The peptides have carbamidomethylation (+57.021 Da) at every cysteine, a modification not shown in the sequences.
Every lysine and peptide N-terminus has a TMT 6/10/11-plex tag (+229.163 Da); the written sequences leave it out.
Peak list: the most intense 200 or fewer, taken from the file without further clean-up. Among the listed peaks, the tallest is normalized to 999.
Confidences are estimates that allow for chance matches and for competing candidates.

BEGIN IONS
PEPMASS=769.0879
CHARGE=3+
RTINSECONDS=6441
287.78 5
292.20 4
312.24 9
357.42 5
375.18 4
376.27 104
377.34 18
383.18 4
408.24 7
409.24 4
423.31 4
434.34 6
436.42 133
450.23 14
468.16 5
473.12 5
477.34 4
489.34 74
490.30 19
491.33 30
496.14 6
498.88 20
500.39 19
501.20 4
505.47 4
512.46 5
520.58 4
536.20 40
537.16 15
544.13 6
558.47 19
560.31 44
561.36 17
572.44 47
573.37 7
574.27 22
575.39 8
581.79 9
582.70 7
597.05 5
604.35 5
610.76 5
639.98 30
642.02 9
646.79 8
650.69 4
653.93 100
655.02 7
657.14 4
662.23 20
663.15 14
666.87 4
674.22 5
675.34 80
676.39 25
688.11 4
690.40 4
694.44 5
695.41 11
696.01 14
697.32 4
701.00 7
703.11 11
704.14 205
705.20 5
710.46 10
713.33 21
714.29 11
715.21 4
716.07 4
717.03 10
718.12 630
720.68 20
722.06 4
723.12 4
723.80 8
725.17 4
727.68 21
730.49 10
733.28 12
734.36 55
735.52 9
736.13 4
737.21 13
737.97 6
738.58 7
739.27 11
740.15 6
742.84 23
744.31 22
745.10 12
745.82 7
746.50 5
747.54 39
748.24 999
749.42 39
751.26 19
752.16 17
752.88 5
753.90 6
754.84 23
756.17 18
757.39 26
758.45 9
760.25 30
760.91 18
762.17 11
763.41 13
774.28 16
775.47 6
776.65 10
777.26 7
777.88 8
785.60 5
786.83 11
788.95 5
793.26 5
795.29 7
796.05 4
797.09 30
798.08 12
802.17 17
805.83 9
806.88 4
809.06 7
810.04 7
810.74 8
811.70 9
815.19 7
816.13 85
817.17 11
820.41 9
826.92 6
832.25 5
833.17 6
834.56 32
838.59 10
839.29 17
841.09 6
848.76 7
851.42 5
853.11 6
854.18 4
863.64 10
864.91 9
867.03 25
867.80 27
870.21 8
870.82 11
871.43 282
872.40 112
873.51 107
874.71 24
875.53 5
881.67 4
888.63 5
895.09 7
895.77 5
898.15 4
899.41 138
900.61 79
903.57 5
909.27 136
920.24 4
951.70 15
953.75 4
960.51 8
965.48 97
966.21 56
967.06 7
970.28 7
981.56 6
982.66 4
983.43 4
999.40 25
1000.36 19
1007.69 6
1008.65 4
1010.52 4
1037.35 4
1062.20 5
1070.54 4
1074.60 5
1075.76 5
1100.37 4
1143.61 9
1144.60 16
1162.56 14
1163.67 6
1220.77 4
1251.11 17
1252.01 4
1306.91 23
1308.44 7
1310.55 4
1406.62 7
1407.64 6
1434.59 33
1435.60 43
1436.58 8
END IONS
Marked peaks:
| m/z | ion |
|---|---|
| 376.27 | y1 |
| 377.34 | y1 13C |
| 436.42 | y6²⁺ |
| 489.34 | y2 |
| 490.30 | y2 13C |
| 491.33 | y7-H2O²⁺ |
| 498.88 | b6²⁺ |
| 560.31 | y3 |
| 561.36 | y3 13C |
| 572.44 | b7²⁺ |
| 653.93 | b8²⁺ |
| 675.34 | y4 |
| 676.39 | y4 13C |
| 704.14 | y10²⁺ |
| 713.33 | b4 |
| 714.29 | b4 13C |
| 718.12 | b9²⁺ |
| 797.09 | y11²⁺ |
| 816.13 | b11²⁺ |
| 871.43 | y6 |
| 872.40 | y6 13C |
| 899.41 | b5 |
| 900.61 | b5 13C |
| 909.27 | b13²⁺ |
| 965.48 | b14²⁺ |
| 999.40 | y7 |
| 1000.36 | y7 13C |
| 1434.59 | b9 |
Top candidate: HQFAWPFYQPVDAIK
Assignment confidence: confident, 99%
Other contenders: none in contention
Bond coverage: 10 of 14 | Source protein: Bromodomain-containing protein 3 (Brd3, Q8K2F0)

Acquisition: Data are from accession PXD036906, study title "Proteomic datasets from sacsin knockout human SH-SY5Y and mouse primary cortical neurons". Sample source (organism): Mus musculus. Enzymatic digestion was performed using trypsin. The method of fragmentation was CID. Low-resolution MS/MS; allow 0.5 m/z on fragment masses.